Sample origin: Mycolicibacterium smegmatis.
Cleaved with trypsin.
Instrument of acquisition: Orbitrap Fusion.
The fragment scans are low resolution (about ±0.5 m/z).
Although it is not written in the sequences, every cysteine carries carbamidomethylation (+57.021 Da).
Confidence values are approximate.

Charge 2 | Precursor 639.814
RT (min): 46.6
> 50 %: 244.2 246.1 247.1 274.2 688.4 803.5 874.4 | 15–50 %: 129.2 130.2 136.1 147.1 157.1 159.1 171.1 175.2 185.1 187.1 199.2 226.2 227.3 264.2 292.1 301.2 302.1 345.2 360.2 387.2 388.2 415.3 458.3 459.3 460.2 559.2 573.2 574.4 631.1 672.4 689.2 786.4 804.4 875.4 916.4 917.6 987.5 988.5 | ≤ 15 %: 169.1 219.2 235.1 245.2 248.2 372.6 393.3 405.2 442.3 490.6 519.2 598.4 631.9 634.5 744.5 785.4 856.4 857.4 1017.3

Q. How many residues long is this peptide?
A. Residue count: 11.

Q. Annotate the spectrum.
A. y1 147.1, y2 244.2, y3 345.2, y5 573.2, y6 688.4, y7 803.5, y8 874.4, y9 987.5, b2 292.1, b3 405.2, y1-H2O 129.2, y2-H2O 226.2, y7-H2O 785.4, y7-NH3 786.4, b2-H2O 274.2, b3-H2O 387.2, b3-NH3 388.2, b4-H2O 458.3, b4-NH3 459.3, b8-H2O 916.4, a2 264.2, precursor-H2O²⁺ 631.1, Imm-Y 136.1, y6 iso1 689.2, y7 iso1 804.4, y8 iso1 875.4, b8-H2O iso1 917.6

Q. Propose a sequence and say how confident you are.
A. QYLADDLDTPK (prob. 99%)

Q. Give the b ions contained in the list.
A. b2 and b3.